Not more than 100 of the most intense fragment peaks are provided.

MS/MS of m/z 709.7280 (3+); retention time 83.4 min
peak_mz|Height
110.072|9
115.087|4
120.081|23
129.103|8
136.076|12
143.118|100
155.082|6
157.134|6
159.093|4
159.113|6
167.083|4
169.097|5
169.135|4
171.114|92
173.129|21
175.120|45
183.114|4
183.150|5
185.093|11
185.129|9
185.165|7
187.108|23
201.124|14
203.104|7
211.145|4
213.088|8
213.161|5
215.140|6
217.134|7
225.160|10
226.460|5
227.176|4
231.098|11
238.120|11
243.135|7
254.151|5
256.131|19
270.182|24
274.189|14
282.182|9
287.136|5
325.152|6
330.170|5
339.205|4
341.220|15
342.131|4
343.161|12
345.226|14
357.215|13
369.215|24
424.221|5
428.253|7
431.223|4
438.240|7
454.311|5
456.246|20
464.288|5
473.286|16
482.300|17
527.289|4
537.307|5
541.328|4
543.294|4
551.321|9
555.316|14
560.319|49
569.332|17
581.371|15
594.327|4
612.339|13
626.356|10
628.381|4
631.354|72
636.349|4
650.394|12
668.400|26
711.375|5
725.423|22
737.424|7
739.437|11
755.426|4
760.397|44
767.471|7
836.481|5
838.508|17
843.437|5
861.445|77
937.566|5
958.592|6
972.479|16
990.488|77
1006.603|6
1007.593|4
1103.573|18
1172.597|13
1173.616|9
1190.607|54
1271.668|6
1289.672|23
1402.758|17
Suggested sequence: AVVSPSAILVSIETEASQAVR - almost certain, 99%
Error: +1.8 ppm
Residues whose order the peaks leave open: A1-V2, P5-A7
Explained peaks:
mz,ion
175.120,y1
274.189,y2
345.226,y3
473.286,y4
560.319,y5
631.354,y6
760.397,y7
861.445,y8
431.223,y8²⁺
990.488,y9
1103.573,y10
1190.607,y11
1289.672,y12
1402.758,y13
171.114,b2
270.182,b3
357.215,b4
612.339,b7
725.423,b8
838.508,b9
543.294,y5-NH3
843.437,y8-H2O
972.479,y9-H2O
1172.597,y11-H2O
1271.668,y12-H2O
339.205,b4-H2O
594.327,b7-H2O
1006.603,b11-H2O
143.118,a2
157.134,internal AI-CO
159.113,internal VS-CO
167.083,internal SP-H2O
169.097,internal VS-H2O
173.129,internal SI-CO
183.114,internal SI-H2O
185.093,internal SP
185.129,internal AI
185.165,internal LV-CO
187.108,internal VS
201.124,internal SI
203.104,internal ET-CO
213.088,internal ET-H2O
213.161,internal LV
215.140,internal IE-CO
227.176,internal IL
231.098,internal ET
238.120,internal PSA-H2O
243.135,internal IE
256.131,internal PSA
287.136,internal ASQ
330.170,internal SIE
343.161,internal SPSA
369.215,internal PSAI
482.300,internal PSAIL
581.371,internal PSAILV

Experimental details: The proteins underwent trypsin digestion. Frag. method: HCD.